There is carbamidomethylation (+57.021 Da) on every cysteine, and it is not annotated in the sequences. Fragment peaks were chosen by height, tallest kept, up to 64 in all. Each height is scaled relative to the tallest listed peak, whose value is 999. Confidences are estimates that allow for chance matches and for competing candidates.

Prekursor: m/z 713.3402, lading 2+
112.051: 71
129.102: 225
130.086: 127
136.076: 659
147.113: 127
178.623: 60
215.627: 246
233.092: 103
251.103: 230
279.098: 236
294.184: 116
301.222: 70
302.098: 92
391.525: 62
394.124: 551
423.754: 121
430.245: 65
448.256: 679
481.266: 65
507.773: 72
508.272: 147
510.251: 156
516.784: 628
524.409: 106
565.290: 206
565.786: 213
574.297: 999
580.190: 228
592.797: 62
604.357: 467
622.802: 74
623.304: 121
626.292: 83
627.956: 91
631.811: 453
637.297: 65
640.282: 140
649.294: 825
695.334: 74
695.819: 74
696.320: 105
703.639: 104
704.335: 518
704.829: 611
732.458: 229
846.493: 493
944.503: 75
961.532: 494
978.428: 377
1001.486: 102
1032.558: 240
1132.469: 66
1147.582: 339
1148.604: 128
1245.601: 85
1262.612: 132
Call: YDDADNKRPGFK
Certainty: 99%
Calculated mass: 1424.6684 Da | Intensity explained: 80% | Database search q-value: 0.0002 | Observed mass: 1424.666 Da
Identified fragments: 147.113 = y1, 294.184 = y2, 448.256 = y4, 604.357 = y5, 732.458 = y6, 846.493 = y7, 423.754 = y7 2+, 961.532 = y8, 481.266 = y8 2+, 1032.558 = y9, 516.784 = y9 2+, 1147.582 = y10, 574.297 = y10 2+, 1262.612 = y11, 631.811 = y11 2+, 279.098 = b2, 394.124 = b3, 580.190 = b5, 978.428 = b8, 640.282 = b11 2+, 129.102 = y1-H2O, 130.086 = y1-NH3, 430.245 = y4-H2O, 944.503 = y8-NH3, 507.773 = y9-H2O 2+, 508.272 = y9-NH3 2+, 565.290 = y10-H2O 2+, 565.786 = y10-NH3 2+, 1245.601 = y11-NH3, 622.802 = y11-H2O 2+, 623.304 = y11-NH3 2+, 251.103 = a2, 704.335 = precursor-H2O 2+, 704.829 = precursor-NH3 2+, 302.098 = int DDA, 136.076 = immonium Y

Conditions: The biological source of the sample is Segatella baroniae B14. Digested with trypsin. Fragmentation by HCD; spectra measured on Q Exactive HF.